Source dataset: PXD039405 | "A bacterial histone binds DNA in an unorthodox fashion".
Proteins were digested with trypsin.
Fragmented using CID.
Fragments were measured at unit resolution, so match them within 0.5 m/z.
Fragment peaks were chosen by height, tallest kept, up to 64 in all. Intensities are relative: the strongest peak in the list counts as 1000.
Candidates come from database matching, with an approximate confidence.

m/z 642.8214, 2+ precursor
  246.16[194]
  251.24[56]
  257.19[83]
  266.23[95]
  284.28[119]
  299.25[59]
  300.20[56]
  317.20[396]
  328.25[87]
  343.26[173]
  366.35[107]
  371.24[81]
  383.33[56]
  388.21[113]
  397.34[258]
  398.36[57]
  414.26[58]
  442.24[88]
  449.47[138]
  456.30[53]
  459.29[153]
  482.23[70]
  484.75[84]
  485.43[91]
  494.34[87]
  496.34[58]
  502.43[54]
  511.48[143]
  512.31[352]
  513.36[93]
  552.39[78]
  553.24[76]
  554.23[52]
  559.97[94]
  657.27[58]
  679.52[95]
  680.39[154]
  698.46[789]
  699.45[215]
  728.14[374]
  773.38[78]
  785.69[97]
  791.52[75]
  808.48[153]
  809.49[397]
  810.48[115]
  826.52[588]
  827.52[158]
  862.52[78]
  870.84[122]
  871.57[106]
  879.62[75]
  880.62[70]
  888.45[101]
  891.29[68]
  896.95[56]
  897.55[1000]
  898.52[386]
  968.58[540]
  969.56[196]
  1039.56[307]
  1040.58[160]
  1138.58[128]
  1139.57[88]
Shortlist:
#1 MNAAAQSVDIHK | confident
Modifications: none; Molecular formula: C53H89N17O18S; Calculated mass: 1283.6292 Da; Backbone bonds with an ion: 9 of 11; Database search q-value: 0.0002; Source protein: Signal transduction protein (B9G79_09230, A0A1Z3N8D7); Residues: 1-12; Taxon: Bdellovibrio bacteriovorus; Observed mass: 1283.628 Da; Order taken from the database: M1-N2, S7-V8
Peak annotations:
284.28	y(2) +HK
397.34	y(3) +I
512.31	y(4) +D
698.46	y(6) +SV
826.52	y(7) +Q
897.55	y(8) +A
449.47	y(8)(2+)
968.58	y(9) +A
484.75	y(9)(2+)
1039.56	y(10) +A
246.16	b(2) +MN
317.20	b(3) +A
388.21	b(4) +A
459.29	b(5) +A
773.38	b(8) +QSV
888.45	b(9) +D
1138.58	b(11) +IH
266.23	y(2)-H2O
494.34	y(4)-H2O
680.39	y(6)-H2O
808.48	y(7)-H2O
809.49	y(7)-NH3
879.62	y(8)-H2O
511.48	y(10)-H2O(2+)
299.25	b(3)-H2O
371.24	b(4)-NH3
442.24	b(5)-NH3
657.27	b(7)-NH3
398.36	y(3) 13C
513.36	y(4) 13C
699.45	y(6) 13C
810.48	y(7)-NH3 13C
827.52	y(7) 13C
898.52	y(8) 13C
969.56	y(9) 13C
1040.58	y(10) 13C
1139.57	b(11) 13C